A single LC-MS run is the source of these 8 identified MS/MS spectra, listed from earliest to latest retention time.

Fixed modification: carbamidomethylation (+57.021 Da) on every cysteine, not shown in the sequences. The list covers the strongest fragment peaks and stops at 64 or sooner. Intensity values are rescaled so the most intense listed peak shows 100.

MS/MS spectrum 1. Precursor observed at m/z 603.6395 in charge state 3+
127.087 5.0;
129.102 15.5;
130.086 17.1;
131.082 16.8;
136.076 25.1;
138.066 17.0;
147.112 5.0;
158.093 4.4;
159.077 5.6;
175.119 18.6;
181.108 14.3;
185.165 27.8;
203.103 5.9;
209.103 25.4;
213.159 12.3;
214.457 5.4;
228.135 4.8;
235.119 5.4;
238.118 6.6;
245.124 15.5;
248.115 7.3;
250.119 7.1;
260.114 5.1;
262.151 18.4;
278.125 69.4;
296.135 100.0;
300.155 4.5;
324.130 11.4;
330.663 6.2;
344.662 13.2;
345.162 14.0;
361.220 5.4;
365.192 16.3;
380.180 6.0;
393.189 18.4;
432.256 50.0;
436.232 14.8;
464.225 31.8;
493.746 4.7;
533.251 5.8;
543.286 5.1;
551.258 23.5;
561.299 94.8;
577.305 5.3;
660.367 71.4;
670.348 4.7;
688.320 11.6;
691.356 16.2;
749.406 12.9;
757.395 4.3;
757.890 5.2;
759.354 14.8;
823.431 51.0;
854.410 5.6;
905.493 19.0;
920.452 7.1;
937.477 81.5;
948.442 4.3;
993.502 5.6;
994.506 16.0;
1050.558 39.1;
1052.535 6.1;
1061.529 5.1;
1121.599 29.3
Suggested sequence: SAHPSAHALNYVEAVSR
Confidence in the match: secure, 99%
Theoretical neutral mass: 1807.8965 Da | Precursor mass error: +0.1 ppm | Bonds covered: 14 of 16
Identified fragments: 296.135 = b3; 561.299 = y5; 937.477 = y8; 660.367 = y6; 278.125 = b3-H2O; 823.431 = y7; 432.256 = y4; 1050.558 = y9; 464.225 = internal PSAHA; 1121.599 = y10; 209.103 = internal AH; 136.076 = Imm-Y; 551.258 = b6; 175.119 = y1; 393.189 = b4; 262.151 = y2; 131.082 = a2; 365.192 = a4; 245.124 = y2-NH3; 436.232 = internal HALN; 759.354 = b8; 181.108 = internal AH-CO; 344.662 = b7^2+; 688.320 = b7; 920.452 = y8-NH3; 380.180 = b8^2+; 533.251 = b6-H2O; 159.077 = b2; 235.119 = internal HP; 361.220 = y3; 577.305 = internal PSAHAL; 757.890 = y14^2+ isotope; 543.286 = y5-H2O; 228.135 = internal LN; 493.746 = b10^2+; 300.155 = internal VEA; 158.093 = y1-NH3; 757.395 = y14^2+

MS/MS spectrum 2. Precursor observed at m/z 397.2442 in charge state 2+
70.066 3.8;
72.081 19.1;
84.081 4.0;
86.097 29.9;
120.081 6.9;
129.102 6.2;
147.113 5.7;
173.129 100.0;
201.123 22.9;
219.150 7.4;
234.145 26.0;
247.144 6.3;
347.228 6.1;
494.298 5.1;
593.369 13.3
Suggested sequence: SLVFLSK
Confidence in the match: secure, 99%
Theoretical neutral mass: 792.4745 Da | Precursor mass error: -0.9 ppm | Bonds covered: 5 of 6
Identified fragments: 173.129 = a2; 86.097 = Imm-L/I; 234.145 = y2; 201.123 = b2; 72.081 = Imm-V; 593.369 = y5; 219.150 = internal VF-CO; 120.081 = Imm-F; 247.144 = internal VF; 129.102 = y1-H2O; 347.228 = y3; 147.113 = y1; 494.298 = y4; 84.081 = Imm-K-NH3

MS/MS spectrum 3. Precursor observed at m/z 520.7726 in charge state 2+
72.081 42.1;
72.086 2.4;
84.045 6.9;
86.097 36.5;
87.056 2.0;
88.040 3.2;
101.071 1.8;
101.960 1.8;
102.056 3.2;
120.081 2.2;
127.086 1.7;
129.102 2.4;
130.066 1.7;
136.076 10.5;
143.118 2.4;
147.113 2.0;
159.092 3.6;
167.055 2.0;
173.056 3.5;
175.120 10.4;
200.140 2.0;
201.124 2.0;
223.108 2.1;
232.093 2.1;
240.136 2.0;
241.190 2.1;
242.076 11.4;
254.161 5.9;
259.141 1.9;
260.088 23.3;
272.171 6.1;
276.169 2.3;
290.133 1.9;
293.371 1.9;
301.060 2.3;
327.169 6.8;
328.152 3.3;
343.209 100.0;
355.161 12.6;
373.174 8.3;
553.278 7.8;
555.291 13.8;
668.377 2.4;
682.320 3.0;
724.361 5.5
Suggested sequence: DGSLLPDPRA
Confidence in the match: secure, 99%
Theoretical neutral mass: 1039.5298 Da | Precursor mass error: +0.8 ppm | Bonds covered: 5 of 9
Identified fragments: 343.209 = y3; 86.097 = Imm-L/I; 260.088 = b3; 555.291 = y5; 355.161 = b4-H2O; 242.076 = b3-H2O; 373.174 = b4; 254.161 = internal PR; 173.056 = b2; 88.040 = a1; 668.377 = y6; 232.093 = a3; 201.124 = internal SL

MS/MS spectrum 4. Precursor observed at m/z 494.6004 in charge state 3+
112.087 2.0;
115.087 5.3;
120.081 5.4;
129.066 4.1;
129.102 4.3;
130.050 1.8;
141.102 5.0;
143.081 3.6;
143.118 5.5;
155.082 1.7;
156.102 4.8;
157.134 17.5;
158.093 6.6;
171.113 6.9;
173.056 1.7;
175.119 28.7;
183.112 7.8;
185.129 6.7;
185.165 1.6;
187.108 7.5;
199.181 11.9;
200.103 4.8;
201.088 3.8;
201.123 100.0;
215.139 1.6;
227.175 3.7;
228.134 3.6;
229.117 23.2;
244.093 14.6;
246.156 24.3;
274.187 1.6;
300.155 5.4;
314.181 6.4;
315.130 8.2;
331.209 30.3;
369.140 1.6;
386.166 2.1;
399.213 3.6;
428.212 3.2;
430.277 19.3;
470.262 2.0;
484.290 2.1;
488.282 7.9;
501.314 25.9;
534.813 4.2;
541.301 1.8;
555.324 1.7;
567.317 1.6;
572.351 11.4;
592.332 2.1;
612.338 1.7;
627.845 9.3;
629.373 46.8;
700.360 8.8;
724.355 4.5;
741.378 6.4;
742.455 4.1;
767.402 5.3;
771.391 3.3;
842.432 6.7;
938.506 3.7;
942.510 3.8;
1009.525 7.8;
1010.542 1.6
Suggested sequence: ALLDGAVASWVSHR
Confidence in the match: probable, 90%
Theoretical neutral mass: 1480.7787 Da | Precursor mass error: +0.5 ppm | Bonds covered: 7 of 13
Identified fragments: 175.119 = y1; 157.134 = a2; 185.129 = b2; 842.432 = y7; 158.093 = y1-NH3; 399.213 = y3; 771.391 = y6; 470.262 = b5; 112.087 = Imm-R-NH3; 541.301 = b6
Probable second peptide in the scan: LLNEAAEIGAAVGVR (3+, m/z 494.95): 227.175 = b2; 274.187 = y2; 331.209 = y3; 430.277 = y4; 501.314 = y5; 572.351 = y6; 612.338 = b6; 629.373 = y7; 741.378 = b7; 742.455 = y8

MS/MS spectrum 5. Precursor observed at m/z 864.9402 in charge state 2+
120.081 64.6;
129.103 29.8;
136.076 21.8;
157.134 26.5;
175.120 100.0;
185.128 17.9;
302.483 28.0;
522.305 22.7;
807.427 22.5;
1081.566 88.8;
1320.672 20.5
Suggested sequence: DGTAFRPSVFELFSR
Confidence in the match: probable, 90%
Theoretical neutral mass: 1727.8631 Da | Precursor mass error: +1.6 ppm | Bonds covered: 5 of 14
Identified fragments: 175.120 = y1; 1081.566 = y9; 120.081 = Imm-F; 522.305 = y4; 807.427 = y14^2+; 1320.672 = b12

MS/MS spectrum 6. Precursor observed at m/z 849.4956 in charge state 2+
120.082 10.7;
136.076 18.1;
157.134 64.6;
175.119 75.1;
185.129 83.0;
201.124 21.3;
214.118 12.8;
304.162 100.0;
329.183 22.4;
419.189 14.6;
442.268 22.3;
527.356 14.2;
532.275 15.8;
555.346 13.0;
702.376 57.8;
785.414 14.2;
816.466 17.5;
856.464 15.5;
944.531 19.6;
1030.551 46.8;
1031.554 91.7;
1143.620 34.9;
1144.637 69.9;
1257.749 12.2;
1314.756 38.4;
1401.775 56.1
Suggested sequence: ALLSGLLSQIGILDER
Confidence in the match: probable, 85%
Close rivals: SLLAGLLSQIGILDER (outside chance, 10%)
Theoretical neutral mass: 1696.9723 Da | Precursor mass error: +2.5 ppm | Bonds covered: 9 of 15
Identified fragments under the best match: 304.162 = y2; 185.129 = b2; 175.119 = y1; 157.134 = a2; 702.376 = y6; 1030.551 = y9; 1143.620 = y10; 329.183 = internal LSQ; 442.268 = b5; 201.124 = internal LS; 532.275 = y4; 419.189 = y3; 527.356 = a6; 555.346 = b6

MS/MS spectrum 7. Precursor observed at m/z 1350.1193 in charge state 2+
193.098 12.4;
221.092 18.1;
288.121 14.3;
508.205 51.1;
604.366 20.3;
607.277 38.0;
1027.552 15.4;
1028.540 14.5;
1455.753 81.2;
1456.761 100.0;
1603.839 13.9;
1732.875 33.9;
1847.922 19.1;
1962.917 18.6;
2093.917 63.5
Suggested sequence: GYTDAVMDDEFPLSMFFETLDKK
Confidence in the match: probable, 90%
Theoretical neutral mass: 2698.2183 Da | Precursor mass error: +2.1 ppm | Bonds covered: 6 of 22
Identified fragments: 1456.761 = y12 isotope; 1455.753 = y12; 508.205 = b5; 607.277 = b6; 604.366 = y5; 221.092 = b2; 1027.552 = y8; 288.121 = internal TDA; 193.098 = a2

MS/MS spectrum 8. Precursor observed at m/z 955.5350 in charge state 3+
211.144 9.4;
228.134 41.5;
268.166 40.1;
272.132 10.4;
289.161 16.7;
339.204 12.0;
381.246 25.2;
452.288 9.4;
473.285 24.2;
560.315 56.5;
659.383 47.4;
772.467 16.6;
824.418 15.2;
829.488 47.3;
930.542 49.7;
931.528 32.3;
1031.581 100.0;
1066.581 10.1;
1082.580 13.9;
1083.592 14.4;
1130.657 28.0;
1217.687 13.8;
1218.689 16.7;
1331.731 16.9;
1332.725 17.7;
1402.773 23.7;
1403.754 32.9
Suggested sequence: LNVGDTAVALGAPLGLANSVTTGIVSALNR
Confidence in the match: probable, 90%
Theoretical neutral mass: 2863.5767 Da | Precursor mass error: +2.3 ppm | Bonds covered: 14 of 29
Identified fragments: 1031.581 = y10; 560.315 = y5; 930.542 = y9; 659.383 = y6; 829.488 = y8; 228.134 = b2; 268.166 = internal PLG; 1130.657 = y11; 381.246 = internal PLGL; 473.285 = y4; 1402.773 = y14; 1332.725 = b15-NH3; 1331.731 = y13; 289.161 = y2; 1218.689 = y12 isotope; 772.467 = y7; 824.418 = b9-NH3; 1083.592 = b12 isotope; 1082.580 = b12; 1217.687 = y12; 339.204 = internal LGAP; 272.132 = y2-NH3; 211.144 = internal PL; 452.288 = internal PLGLA

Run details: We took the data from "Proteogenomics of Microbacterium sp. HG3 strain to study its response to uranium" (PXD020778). The sample was obtained from Microbacterium sp. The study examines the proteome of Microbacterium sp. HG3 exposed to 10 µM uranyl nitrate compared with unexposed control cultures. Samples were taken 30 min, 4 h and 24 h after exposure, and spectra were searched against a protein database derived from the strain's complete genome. Experimental condition: strain: HG3. Digestion of the proteins employed trypsin. Measurements were performed with Q Exactive HF as the instrument.